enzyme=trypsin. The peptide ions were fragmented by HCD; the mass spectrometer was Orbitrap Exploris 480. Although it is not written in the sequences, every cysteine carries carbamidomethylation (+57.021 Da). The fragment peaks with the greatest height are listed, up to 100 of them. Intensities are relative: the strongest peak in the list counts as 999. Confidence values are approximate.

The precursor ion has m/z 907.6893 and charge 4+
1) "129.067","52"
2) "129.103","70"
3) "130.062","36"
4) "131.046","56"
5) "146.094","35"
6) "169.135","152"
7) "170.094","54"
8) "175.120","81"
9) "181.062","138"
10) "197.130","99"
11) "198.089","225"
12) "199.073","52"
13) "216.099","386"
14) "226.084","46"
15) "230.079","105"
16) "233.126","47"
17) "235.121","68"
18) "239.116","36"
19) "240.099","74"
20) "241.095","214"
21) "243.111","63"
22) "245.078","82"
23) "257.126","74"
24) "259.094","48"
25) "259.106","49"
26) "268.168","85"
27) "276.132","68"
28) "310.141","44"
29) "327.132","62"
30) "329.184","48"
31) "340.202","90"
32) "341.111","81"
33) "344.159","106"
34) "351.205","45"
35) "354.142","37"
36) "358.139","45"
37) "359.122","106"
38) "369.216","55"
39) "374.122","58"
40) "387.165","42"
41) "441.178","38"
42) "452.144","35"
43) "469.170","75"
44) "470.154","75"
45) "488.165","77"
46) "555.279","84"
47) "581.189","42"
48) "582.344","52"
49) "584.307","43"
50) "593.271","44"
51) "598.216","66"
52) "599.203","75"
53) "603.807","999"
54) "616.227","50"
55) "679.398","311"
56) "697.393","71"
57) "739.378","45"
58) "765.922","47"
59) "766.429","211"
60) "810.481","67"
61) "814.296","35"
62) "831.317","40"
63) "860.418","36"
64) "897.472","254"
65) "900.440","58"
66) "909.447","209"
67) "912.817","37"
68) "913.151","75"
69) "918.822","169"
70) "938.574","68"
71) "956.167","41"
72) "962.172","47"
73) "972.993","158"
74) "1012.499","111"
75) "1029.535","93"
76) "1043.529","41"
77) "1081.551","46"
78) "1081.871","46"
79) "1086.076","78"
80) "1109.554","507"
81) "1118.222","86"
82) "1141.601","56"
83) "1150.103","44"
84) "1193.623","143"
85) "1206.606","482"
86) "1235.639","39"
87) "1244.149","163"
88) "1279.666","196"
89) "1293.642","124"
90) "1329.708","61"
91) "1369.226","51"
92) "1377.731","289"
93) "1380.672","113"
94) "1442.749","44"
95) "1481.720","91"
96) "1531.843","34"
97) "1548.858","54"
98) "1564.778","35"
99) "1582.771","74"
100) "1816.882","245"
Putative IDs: unassigned
Observed mass: 3626.728 Da